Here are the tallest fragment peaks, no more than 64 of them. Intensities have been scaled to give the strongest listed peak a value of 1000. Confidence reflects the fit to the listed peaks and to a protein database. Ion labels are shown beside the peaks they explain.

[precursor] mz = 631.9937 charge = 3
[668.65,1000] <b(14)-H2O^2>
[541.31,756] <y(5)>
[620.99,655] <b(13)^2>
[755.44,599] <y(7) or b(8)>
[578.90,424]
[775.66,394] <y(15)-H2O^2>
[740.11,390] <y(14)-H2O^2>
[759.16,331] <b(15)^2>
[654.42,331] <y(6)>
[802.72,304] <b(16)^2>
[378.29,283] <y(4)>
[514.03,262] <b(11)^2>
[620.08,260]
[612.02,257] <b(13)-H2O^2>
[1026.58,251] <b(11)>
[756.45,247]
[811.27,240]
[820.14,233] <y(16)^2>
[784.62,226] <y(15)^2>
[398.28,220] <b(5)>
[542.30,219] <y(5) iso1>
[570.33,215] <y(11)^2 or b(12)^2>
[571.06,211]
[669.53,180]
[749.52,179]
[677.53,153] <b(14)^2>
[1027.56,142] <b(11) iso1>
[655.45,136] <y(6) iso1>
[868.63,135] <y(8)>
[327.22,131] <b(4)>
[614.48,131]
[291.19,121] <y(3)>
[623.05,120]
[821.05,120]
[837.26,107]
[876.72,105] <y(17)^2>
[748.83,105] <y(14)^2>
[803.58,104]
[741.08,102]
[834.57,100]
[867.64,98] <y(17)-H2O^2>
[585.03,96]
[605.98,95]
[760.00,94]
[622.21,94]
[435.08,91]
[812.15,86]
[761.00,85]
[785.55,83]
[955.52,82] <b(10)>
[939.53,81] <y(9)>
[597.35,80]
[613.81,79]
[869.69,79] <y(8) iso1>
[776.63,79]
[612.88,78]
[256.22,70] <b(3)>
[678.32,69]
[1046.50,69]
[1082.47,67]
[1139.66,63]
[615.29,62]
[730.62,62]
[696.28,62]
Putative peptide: AALAAGNWAEALTLYSSGK [99%]
Modified residues: none; Formula: C85H132N22O27; Mass error: -2.1 ppm; Share of listed intensity explained: 68%; Cleavages seen: 10 of 18; Observed mass: 1892.959 Da; Order not shown by the fragments: G6-E10, L12-T13, S17-K19

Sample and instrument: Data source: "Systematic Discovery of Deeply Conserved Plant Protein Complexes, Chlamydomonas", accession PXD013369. Material from Chlamydomonas reinhardtii was analysed. Conditions of this sample: run type: fraction series; strain: UTEX 2337 (cell wall-less); material: whole cells; extract: nuclear extract (CelLytic PN kit); method: size exclusion fractionation (BioSep-SEC-s4000), Orbitrap Fusion; fraction: 27. Cleavage enzyme: trypsin. Fragment masses are of low resolution, good to about 0.5 m/z.